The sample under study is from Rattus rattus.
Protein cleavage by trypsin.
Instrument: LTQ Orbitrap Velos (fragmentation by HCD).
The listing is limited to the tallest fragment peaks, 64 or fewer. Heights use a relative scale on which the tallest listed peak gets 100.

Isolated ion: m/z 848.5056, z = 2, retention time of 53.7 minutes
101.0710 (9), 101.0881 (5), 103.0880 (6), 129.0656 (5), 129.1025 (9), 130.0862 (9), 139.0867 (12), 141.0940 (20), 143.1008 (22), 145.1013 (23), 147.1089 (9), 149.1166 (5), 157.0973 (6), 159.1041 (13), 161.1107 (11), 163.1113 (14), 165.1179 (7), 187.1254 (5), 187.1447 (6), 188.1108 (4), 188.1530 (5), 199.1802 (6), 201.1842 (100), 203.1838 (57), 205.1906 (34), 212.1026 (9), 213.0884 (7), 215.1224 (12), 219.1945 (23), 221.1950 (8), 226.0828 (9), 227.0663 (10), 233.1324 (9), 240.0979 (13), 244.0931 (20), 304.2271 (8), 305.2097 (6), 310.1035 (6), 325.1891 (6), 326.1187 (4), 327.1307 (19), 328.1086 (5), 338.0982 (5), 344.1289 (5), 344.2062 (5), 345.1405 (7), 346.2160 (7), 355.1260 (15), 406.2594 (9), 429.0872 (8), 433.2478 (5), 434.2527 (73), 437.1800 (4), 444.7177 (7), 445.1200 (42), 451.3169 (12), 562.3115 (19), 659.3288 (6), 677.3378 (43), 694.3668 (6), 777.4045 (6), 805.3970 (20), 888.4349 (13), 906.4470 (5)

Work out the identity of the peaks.
* 101.0710 = Imm-Q
* 305.2097 = whole tag
* 327.1307 = internal-DQT-H2O
* 345.1405 = internal-DQT
* 406.2594 = a(1)
* 434.2527 = b(1)
* 451.3169 = y(1)
* 562.3115 = b(2)
* 659.3288 = b(3)-H2O
* 677.3378 = b(3)
* 777.4045 = a(4)
* 805.3970 = b(4)
* 888.4349 = b(5)-H2O
* 906.4470 = b(5)

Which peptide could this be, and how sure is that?
[iTRAQ8plex]-EQDQTLLLK[iTRAQ8plex]
ID confidence: confident

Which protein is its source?
Cytoplasmic linker associated protein 1 (Clasp1, F1LNQ9, Rattus norvegicus), residues 109 to 117.